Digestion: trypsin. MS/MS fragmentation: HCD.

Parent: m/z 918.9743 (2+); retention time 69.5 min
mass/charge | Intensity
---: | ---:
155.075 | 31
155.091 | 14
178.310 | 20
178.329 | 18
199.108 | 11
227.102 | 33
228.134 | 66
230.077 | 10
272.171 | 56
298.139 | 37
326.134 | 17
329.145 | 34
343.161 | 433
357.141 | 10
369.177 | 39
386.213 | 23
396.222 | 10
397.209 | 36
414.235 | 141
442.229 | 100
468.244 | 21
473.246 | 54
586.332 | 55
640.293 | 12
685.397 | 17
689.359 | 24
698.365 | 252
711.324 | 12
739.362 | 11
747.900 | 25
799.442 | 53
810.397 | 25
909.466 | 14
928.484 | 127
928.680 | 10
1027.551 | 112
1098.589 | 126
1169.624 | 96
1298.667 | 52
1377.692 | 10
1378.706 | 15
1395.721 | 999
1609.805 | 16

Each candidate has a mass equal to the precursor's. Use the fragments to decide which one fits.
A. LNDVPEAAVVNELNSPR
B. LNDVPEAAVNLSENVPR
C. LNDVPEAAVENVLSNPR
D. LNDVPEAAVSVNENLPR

Choice C, LNDVPEAAVENVLSNPR.

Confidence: 99%
Peaks accounted for:
int(PE-CO) 199.108
int(PE) 227.102
b2 228.134
int(ND) 230.077
y2 272.171
int(PEA) 298.139
b3-NH3 326.134
int(NDV) 329.145
b3 343.161
int(PEAA) 369.177
y3 386.213
int(VPEA) 397.209
a4 414.235
b4 442.229
int(PEAAV) 468.244
y4 473.246
y5 586.332
y6 685.397
y13-H2O++ 689.359
y13++ 698.365
b7 739.362
y14++ 747.900
y7 799.442
b8 810.397
b9 909.466
y8 928.484
y9 1027.551
y10 1098.589
y11 1169.624
y12 1298.667
y13-NH3 1378.706
y13 1395.721
y15 1609.805